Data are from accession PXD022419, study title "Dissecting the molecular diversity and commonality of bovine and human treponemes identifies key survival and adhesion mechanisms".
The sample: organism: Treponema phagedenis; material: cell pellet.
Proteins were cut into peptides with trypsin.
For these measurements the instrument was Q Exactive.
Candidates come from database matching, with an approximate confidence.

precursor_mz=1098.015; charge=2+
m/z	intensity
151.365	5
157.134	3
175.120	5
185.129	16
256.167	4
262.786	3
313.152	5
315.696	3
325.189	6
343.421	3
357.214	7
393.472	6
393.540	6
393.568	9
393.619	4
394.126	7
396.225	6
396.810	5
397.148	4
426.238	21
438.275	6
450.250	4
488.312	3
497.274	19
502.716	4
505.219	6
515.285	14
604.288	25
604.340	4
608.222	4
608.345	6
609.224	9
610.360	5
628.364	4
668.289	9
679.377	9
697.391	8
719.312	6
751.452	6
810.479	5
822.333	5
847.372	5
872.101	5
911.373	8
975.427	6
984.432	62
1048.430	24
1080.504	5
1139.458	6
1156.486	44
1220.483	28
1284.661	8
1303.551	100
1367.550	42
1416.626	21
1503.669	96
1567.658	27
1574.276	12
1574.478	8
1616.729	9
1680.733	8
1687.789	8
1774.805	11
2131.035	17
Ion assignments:
  175.120 y(1) +R
  668.289 y(5)
  911.373 y(7) +QD
  1048.430 y(8) +H
  1220.483 y(10) +GD
  1367.550 y(11) +F
  1567.658 y(13) +SI
  185.129 b(2) +AL
  256.167 b(3) +A
  357.214 b(4) +T
  515.285 b(6) +SA
  628.364 b(7) +L
  1284.661 b(13)
  505.219 y(4)-CH4SO
  604.288 y(5)-CH4SO
  719.312 y(6)-CH4SO
  847.372 y(7)-CH4SO
  984.432 y(8)-CH4SO
  1156.486 y(10)-CH4SO
  1303.551 y(11)-CH4SO
  1503.669 y(13)-CH4SO
  1687.789 y(15)-CH4SO
  426.238 b(5)-H2O
  497.274 b(6)-H2O
  610.360 b(7)-H2O
  697.391 b(8)-H2O
  810.479 b(9)-H2O
  157.134 a(2)
Proposed peptide: ALATSALSIFGDHQDVM[Oxidation]SC[Carbamidomethyl]R
Reliability: firm
Modified residues: oxidation on M17 and carbamidomethylation on C19 | Molecular formula: C91H147N27O32S2 | Theoretical neutral mass: 2194.0147 Da | Bond coverage: 11 of 19 | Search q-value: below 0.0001 | Measured neutral mass: 2194.015 Da